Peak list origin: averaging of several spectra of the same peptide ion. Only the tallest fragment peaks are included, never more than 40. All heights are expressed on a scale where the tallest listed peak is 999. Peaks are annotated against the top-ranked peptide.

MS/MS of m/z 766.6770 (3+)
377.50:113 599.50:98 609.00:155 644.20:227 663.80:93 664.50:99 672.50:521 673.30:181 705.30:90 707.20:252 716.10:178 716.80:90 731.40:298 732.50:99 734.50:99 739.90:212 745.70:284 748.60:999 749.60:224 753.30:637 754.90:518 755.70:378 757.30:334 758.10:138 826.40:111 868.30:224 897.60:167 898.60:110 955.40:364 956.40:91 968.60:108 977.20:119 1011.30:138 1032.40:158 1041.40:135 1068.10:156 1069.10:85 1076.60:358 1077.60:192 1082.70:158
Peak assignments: 609.00 [y10++]; 644.20 [y11++]; 672.50 [b12++]; 716.10 [b13++]; 753.30 [y6]; 826.40 [b7]; 868.30 [y7]; 897.60 [b8]; 898.60 [b8 isotope]; 955.40 [y8]; 956.40 [y8 isotope]; 977.20 [b17++]; 1011.30 [b9]; 1041.40 [b18++]; 1076.60 [b19++]
Interpretation: LAHFEDLANANM(ox)SDPYM(ox)QAK (99%)
Mods: oxidation on M12 and oxidation on M17
Molecular formula: C98H148N26O34S2
Matched intensity: 39%
From protein: ATP-dependent zinc metalloprotease YME1 homolog (SPCC965.04c, O59824)
Position in protein: 57-76
Species: Schizosaccharomyces pombe

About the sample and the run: Species: Schizosaccharomyces pombe. Fragmentation = CID. Fragment masses are of low resolution, good to about 0.5 m/z.